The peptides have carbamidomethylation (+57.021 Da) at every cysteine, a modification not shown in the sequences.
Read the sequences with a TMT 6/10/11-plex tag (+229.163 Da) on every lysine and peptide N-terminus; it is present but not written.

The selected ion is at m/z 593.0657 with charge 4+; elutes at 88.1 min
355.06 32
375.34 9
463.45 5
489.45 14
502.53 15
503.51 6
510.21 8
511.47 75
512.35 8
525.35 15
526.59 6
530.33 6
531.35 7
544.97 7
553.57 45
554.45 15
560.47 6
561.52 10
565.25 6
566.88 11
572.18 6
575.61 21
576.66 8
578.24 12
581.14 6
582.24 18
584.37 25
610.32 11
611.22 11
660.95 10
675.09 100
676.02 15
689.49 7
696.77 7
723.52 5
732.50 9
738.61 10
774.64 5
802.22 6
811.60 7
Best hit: RSFEVEEIEPPNSTPPRR
Assignment confidence: secure, 99%
Next best: none in contention
PTMs: only the fixed ones
Calculated monoisotopic mass: 2368.2338 Da
Precursor mass error: -0.0 ppm
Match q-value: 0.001
Protein match: Septin-9 (Septin9, Q80UG5)
Location: 29-46
Protein's organism: Mus musculus
Order not fixed by the main ion series: R1-E4, V5-E6, P11-T14, P15-R18
Matched peaks: 375.34 = b4++, 489.45 = b6++, 511.47 = y9++, 525.35 = y4, 553.57 = b7++, 566.88 = y10-H2O++, 575.61 = y10++, 610.32 = b8++, 675.09 = b9++, 696.77 = y12++, 723.52 = b10++, 732.50 = b17+++ or b4-NH3

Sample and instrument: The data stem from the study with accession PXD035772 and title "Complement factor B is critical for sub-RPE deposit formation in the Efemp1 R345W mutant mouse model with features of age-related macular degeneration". Sample origin: Mus musculus. Digestion was done with trypsin. The peptide ions were fragmented by CID; the mass spectrometer was Orbitrap Fusion Lumos. MS2 resolution: low (0.5 m/z tolerance).